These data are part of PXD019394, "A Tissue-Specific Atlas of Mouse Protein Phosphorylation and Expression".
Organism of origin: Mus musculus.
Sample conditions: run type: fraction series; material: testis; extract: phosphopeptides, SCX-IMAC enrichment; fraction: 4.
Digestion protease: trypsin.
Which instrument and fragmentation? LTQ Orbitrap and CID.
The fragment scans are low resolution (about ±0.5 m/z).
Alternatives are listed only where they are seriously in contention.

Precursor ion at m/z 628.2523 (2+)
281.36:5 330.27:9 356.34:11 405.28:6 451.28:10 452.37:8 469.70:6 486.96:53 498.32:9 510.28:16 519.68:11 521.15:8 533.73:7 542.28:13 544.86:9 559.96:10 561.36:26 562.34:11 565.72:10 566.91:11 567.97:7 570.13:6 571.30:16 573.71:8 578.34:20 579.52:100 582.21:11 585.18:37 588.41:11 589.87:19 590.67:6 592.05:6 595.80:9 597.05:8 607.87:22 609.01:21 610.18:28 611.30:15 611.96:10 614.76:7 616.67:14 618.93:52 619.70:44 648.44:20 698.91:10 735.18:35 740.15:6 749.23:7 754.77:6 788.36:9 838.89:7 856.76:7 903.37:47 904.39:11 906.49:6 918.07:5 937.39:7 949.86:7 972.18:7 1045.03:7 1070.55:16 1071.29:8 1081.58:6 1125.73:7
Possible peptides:
* GQS(+79.97)PASSEEQR [0.99]
Modified residues: phosphorylation on S3; Precursor mass error: +1.8 ppm; Intensity explained: 42%; Bond coverage: 6 of 10; Precursor neutral mass: 1254.490 Da
Interpreted peaks:
- 486.96: y9-98^2+
- 510.28: b6-98
- 521.15: b5
- 561.36: y4
- 562.34: y4 isotope
- 579.52: prec-98^2+
- 618.93: prec-18^2+
- 648.44: y5
- 735.18: y6
- 788.36: y7-18
- 903.37: y8
- 904.39: y8 isotope
- 1070.55: y9
- 1081.58: b10